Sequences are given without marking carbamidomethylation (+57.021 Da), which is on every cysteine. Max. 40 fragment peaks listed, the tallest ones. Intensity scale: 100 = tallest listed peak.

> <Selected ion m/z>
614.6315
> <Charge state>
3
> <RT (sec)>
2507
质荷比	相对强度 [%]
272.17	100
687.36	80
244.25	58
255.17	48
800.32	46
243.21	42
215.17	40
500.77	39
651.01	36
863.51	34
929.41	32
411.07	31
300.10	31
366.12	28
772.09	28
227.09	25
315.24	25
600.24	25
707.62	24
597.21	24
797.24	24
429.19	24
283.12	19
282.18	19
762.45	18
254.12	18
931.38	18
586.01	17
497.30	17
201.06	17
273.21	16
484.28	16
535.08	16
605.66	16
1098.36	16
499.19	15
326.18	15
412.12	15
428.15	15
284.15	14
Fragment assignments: y4 535.08, y6 797.24, y9 1098.36, y10^2 600.24, y11^2 651.01, y12^2 707.62, y13^2 772.09, b2 300.10, b3 429.19, b3^2 215.17, b10^2 597.21, y8-H2O^2 497.30, b2-H2O 282.18, b3-H2O 411.07, a2 272.17
Putative peptide: WIEITTSDVFDHNHK
Reliability: 99%
Modifications: none | Formula: C83H120N22O26 | Mass error: -0.9 ppm | Explained intensity: 40% | Cleavages seen: 8 of 14 | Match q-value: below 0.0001 | Taxon: Bacillus subtilis

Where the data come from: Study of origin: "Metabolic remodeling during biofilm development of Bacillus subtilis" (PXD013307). The sample is from Bacillus subtilis subsp. subtilis NCIB 3610 = ATCC 6051 = DSM 10. The sample: strain: NCIB 3610; material: pellicle biofilm cells; time: 32 h. Protease for the digest: trypsin. Fragmentation used: HCD. Fragments were measured at unit resolution, so match them within 0.5 m/z.